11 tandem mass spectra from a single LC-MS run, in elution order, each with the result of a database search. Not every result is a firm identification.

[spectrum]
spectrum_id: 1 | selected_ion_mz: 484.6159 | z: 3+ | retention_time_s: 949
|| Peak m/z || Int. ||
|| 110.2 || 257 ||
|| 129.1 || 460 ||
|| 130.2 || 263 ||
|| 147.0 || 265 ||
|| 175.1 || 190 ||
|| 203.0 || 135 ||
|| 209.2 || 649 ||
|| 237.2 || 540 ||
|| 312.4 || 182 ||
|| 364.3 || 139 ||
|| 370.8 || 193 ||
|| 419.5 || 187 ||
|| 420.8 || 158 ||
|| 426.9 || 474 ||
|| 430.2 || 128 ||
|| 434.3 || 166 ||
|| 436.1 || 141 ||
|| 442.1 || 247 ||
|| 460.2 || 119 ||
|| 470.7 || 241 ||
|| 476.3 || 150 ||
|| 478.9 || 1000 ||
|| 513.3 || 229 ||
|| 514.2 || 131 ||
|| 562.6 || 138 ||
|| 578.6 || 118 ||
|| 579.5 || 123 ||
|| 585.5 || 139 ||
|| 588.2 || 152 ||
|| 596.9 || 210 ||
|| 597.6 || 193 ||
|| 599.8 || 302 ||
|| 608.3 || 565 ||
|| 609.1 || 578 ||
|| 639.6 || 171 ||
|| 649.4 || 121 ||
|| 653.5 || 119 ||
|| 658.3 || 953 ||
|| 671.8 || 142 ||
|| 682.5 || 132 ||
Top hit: HVTVERDKVQIK
Conf.: about even, 60%
Alternatives: none
Measured neutral mass: 1450.826 Da
Annotation: [(478.9, "precursor-H2O(3+)"), (658.3, "y11(2+)"), (209.2, "a2"), (608.3, "y10(2+)"), (237.2, "b2"), (129.1, "y1-H2O"), (147.0, "y1"), (596.9, "b10(2+)"), (419.5, "b7(2+)"), (653.5, "b11(2+)")]

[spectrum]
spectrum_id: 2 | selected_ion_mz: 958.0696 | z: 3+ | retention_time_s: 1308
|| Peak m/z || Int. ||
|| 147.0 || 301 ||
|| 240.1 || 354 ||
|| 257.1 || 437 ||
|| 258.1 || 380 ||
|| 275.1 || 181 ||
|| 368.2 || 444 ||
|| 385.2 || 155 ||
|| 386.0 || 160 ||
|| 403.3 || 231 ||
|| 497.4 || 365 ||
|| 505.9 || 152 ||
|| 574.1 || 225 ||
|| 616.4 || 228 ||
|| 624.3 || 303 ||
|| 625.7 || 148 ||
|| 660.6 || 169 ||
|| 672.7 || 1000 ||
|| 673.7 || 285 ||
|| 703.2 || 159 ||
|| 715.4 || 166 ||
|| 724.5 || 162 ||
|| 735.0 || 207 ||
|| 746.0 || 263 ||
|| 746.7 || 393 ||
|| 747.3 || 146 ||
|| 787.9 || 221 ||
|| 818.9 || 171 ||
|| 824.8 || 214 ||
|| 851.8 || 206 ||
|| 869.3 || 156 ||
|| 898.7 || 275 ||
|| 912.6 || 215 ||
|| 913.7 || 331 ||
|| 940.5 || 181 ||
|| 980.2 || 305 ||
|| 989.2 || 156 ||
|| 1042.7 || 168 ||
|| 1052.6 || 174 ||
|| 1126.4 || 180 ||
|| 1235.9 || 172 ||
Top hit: unidentified
Measured neutral mass: 2871.187 Da

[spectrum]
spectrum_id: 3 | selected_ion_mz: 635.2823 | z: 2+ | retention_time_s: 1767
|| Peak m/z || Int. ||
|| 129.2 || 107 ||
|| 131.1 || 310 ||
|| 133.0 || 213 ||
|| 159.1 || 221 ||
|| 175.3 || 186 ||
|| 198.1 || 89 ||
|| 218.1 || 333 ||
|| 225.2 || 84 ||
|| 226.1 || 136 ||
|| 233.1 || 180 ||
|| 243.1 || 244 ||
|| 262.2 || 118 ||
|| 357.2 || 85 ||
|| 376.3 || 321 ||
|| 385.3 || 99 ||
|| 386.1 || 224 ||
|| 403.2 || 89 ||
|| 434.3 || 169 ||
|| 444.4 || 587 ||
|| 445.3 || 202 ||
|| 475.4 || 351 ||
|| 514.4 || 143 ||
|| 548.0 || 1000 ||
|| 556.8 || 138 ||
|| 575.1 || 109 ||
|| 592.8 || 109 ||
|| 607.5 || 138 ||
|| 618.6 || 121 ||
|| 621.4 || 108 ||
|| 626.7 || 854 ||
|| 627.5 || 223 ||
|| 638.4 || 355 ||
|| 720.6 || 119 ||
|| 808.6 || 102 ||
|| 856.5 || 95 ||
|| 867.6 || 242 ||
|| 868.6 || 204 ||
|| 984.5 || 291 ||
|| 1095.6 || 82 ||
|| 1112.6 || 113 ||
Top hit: QNC(cam)PYYPEAK
Conf.: almost certain, 98%
Alternatives: none
Mods: carbamidomethylation on C3
Backbone bonds with an ion: 5 of 9
Measured neutral mass: 1268.550 Da
Annotation: [(626.7, "precursor-H2O(2+)"), (444.4, "y4"), (218.1, "y2"), (243.1, "b2"), (867.6, "y7"), (386.1, "b3-NH3 or y6(2+)"), (445.3, "y4 13C"), (434.3, "y7(2+)"), (514.4, "y8(2+)"), (607.5, "y5"), (226.1, "b2-NH3"), (129.2, "y1-H2O"), (808.6, "b6-H2O"), (385.3, "b3-H2O"), (403.2, "b3"), (225.2, "b2-H2O"), (1095.6, "a9")]

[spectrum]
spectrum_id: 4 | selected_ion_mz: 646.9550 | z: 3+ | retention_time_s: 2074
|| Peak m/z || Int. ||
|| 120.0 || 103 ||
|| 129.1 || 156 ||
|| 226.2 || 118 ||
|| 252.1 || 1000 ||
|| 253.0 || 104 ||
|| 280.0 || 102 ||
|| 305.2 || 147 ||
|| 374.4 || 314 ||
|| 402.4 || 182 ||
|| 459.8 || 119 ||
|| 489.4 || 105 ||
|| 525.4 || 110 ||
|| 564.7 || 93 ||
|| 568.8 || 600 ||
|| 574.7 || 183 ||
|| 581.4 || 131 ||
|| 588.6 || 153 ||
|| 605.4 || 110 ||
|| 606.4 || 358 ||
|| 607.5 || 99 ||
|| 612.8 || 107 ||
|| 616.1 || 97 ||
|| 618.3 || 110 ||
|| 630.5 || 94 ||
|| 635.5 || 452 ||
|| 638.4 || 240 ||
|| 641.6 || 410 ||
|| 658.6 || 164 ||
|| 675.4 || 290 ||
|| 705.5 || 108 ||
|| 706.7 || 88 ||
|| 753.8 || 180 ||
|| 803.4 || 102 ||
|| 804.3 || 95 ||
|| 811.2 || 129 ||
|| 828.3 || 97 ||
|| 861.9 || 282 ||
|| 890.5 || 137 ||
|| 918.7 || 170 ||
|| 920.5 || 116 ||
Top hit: no reliable match
Measured neutral mass: 1937.843 Da

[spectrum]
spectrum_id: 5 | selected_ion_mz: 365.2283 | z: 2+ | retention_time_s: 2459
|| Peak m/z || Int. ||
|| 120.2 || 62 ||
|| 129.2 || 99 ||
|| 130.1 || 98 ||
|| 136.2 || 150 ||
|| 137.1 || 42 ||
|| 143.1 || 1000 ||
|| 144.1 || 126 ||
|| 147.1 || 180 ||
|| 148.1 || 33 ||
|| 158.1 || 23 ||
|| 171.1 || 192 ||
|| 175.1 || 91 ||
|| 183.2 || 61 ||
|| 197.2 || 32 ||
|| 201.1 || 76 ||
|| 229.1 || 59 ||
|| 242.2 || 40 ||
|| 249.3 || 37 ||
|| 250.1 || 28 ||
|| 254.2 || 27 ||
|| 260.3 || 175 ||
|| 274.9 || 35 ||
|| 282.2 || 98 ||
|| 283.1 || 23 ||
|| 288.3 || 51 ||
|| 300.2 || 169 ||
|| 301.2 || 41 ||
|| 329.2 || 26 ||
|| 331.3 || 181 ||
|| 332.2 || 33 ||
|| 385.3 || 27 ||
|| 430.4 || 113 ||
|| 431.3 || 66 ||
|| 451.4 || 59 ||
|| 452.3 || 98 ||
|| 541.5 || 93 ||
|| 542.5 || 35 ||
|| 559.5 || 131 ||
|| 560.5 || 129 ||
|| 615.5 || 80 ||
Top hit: VAEGLLK
Conf.: more likely than not, 75%
Alternatives: none
Measured neutral mass: 728.442 Da
Annotation: [(143.1, "a2"), (171.1, "b2"), (147.1, "y1"), (260.3, "y2"), (300.2, "b3"), (559.5, "y5"), (430.4, "y4"), (129.2, "y1-H2O"), (452.3, "b5-H2O"), (282.2, "b3-H2O"), (541.5, "y5-H2O"), (242.2, "y2-H2O"), (329.2, "a4")]

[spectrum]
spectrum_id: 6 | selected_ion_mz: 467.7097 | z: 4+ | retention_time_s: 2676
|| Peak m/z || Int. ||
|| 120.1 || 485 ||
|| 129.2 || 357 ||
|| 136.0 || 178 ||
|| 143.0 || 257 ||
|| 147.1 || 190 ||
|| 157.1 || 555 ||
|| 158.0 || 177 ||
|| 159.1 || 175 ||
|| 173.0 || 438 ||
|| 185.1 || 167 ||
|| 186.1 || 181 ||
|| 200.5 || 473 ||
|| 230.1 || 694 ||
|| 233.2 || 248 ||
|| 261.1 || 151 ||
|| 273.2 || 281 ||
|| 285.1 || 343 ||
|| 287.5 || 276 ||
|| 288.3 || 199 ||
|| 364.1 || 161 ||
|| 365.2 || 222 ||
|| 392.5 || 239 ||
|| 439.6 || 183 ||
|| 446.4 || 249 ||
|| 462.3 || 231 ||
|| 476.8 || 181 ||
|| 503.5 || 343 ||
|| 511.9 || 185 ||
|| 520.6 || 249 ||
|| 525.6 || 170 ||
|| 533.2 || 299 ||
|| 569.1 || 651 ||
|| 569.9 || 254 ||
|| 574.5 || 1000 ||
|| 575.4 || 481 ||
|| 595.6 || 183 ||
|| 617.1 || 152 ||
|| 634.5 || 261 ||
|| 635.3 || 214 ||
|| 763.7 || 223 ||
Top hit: unknown
Measured neutral mass: 1866.810 Da

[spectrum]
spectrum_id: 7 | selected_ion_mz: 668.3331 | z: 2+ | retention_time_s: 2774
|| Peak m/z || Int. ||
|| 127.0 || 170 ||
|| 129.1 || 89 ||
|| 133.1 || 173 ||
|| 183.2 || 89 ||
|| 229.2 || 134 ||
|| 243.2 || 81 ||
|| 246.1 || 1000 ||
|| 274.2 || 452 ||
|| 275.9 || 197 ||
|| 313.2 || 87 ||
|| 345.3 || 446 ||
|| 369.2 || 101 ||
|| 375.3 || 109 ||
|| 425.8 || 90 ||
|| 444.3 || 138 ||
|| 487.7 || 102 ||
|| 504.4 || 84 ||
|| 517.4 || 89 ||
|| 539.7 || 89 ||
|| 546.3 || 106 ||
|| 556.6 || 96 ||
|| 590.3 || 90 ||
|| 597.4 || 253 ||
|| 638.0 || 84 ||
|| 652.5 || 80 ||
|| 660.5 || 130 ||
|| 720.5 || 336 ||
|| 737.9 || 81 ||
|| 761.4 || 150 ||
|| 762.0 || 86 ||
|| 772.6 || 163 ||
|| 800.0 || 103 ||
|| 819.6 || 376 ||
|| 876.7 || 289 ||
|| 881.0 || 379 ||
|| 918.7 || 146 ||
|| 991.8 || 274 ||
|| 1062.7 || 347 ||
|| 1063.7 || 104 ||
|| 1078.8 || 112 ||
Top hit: no reliable match
Measured neutral mass: 1334.652 Da

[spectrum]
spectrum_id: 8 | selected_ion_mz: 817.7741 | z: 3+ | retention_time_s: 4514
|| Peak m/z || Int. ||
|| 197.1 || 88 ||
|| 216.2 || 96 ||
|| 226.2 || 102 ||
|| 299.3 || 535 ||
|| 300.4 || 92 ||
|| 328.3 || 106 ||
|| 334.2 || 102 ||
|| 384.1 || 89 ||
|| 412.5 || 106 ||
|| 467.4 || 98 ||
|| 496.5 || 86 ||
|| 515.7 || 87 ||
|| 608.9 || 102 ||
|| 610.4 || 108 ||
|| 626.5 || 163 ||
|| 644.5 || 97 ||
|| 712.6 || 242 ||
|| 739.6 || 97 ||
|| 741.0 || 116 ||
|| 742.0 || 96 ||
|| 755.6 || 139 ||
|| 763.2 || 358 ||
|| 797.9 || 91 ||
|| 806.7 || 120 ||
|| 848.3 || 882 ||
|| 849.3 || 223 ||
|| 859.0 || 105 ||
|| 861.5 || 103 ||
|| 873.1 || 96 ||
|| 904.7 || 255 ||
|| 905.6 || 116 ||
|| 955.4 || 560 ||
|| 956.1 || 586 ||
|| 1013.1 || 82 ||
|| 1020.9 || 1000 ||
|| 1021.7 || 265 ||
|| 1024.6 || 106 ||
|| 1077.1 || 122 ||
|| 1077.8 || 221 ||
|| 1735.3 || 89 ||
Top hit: LGQIMTLGITPTRPATEYGYIR
Conf.: highly likely, 90%
Alternatives: none
Mods: none
Backbone bonds with an ion: 8 of 21
Measured neutral mass: 2450.300 Da
Annotation: [(1020.9, "y18(2+)"), (848.3, "y15(2+)"), (955.4, "y17(2+)"), (299.3, "b3"), (763.2, "y13(2+)"), (904.7, "y16(2+)"), (712.6, "y12(2+)"), (1077.1, "y19(2+)"), (412.5, "b4"), (226.2, "y3(2+)"), (644.5, "b6")]

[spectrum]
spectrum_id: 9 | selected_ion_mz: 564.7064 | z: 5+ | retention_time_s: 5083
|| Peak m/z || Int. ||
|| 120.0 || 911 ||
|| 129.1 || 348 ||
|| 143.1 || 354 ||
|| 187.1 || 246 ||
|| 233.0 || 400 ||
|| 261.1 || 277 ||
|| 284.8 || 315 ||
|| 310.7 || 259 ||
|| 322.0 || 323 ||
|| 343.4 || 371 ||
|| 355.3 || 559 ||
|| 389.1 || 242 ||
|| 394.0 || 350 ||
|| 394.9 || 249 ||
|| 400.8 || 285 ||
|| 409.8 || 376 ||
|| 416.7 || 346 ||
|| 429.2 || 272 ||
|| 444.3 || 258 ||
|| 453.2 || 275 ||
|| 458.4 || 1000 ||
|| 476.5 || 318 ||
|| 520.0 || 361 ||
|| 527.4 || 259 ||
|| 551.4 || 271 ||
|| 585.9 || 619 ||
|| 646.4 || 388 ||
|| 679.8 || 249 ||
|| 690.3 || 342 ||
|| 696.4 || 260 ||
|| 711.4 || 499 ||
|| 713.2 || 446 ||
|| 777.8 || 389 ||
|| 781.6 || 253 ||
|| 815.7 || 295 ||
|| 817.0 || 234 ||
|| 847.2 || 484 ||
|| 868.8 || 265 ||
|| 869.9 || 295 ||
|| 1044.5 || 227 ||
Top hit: no confident match
Measured neutral mass: 2818.496 Da

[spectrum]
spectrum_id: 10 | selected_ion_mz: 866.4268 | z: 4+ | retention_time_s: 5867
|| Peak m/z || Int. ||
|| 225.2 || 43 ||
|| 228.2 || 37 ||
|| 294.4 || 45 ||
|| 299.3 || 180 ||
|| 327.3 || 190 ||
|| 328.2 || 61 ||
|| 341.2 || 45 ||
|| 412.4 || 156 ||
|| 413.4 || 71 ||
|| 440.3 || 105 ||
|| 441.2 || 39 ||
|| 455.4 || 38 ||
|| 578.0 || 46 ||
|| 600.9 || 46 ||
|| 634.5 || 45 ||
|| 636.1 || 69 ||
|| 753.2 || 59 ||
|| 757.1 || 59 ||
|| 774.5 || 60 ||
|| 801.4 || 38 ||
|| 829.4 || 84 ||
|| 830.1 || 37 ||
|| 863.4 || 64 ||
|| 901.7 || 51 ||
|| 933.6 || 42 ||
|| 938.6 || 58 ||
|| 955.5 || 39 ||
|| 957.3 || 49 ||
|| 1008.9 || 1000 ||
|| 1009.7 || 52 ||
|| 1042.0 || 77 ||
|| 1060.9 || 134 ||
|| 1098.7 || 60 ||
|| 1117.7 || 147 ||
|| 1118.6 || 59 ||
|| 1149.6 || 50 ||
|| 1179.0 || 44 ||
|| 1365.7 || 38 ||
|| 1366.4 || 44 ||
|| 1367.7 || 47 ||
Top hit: no peptide assigned
Measured neutral mass: 3461.678 Da

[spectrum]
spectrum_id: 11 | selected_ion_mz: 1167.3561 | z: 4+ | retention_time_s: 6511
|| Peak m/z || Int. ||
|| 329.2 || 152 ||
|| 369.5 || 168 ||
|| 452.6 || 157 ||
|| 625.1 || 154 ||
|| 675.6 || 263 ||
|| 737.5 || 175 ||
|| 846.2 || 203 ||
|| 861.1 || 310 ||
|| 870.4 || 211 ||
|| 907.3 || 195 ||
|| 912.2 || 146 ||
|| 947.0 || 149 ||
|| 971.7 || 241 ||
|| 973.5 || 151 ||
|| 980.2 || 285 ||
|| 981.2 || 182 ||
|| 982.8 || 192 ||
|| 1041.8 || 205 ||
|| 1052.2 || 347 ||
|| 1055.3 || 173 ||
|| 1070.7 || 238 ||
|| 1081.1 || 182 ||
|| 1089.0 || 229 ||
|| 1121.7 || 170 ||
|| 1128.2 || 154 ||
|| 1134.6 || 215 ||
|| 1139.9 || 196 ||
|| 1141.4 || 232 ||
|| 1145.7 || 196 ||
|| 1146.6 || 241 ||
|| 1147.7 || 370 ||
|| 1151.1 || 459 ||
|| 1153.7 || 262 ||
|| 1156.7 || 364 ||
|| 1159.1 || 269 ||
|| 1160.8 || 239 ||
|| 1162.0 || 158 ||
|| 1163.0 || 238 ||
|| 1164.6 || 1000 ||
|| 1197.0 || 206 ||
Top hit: no reliable match
Measured neutral mass: 4665.395 Da

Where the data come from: This sample is of Methylorubrum extorquens PA1 origin. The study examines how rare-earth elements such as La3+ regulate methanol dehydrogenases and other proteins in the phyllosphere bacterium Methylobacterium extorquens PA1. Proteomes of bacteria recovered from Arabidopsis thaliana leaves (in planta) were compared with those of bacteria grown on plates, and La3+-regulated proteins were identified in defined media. Cleavage enzyme: trypsin. Tandem mass spectra were obtained on Orbitrap Fusion by means of HCD fragmentation. Fragment m/z values are accurate only to about 0.5.